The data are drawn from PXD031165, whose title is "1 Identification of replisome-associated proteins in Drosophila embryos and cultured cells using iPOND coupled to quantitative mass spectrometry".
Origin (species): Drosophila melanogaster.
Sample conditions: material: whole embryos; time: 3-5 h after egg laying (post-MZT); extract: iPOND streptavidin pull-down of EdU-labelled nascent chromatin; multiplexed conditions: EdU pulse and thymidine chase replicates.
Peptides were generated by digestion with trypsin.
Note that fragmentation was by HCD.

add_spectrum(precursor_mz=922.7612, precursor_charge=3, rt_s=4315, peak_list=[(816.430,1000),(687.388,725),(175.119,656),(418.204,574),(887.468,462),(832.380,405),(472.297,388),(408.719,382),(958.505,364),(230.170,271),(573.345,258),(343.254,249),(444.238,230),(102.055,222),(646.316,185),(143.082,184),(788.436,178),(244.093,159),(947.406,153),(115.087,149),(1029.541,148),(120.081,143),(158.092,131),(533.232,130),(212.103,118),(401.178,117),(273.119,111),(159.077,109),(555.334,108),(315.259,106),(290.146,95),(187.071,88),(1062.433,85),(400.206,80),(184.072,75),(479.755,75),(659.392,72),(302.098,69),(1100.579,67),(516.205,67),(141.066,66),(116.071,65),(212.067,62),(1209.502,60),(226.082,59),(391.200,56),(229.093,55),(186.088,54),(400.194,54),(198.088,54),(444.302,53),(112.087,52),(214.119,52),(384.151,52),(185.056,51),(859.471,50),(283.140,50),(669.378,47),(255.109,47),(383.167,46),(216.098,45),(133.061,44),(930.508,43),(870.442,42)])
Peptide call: [+229.1629]-IETNEAAAAASANNFDDGELDQDR
Confidence in the match: 99%
Modified residues: a TMT 6/10/11-plex tag on the N-terminus | Molecular formula: C110[13C]4H177N32[15N]O47 | Intensity explained: 86% | Bond coverage: 18 of 23 | Protein: E1 ubiquitin-activating enzyme (Uba1, Q8T0L3) | Position in protein: 942-965 | Measured neutral mass: 2765.262 Da | Residues the ladder does not order: A10-N14, G18-E19
Assigned peaks:
175.119 y1+
290.146 y2+
418.204 y3+
533.232 y4+
646.316 y5+
832.380 y7+
947.406 y8+
1062.433 y9+
1209.502 y10+
343.254 b1+
472.297 b2+
573.345 b3+
687.388 b4+
816.430 b5+
887.468 b6+
958.505 b7+
1029.541 b8+
1100.579 b9+
158.092 y1-NH3+
273.119 y2-NH3+
400.194 y3-H2O+
401.178 y3-NH3+
516.205 y4-NH3+
555.334 b3-H2O+
669.378 b4-H2O+
870.442 b6-NH3+
315.259 a1+
444.302 a2+
659.392 a4+
788.436 a5+
859.471 a6+
930.508 a7+
115.087 int. AA-CO
141.066 int. AS-H2O
143.082 int. AA
159.077 int. AS
186.088 int. AN
187.071 int. GE
198.088 int. TN-H2O
214.119 int. AAA
216.098 int. TN
226.082 int. NE-H2O
229.093 int. NN
244.093 int. NE
302.098 int. DGE
102.055 immonium E
112.087 immonium R-NH3
120.081 immonium F
230.170 whole tag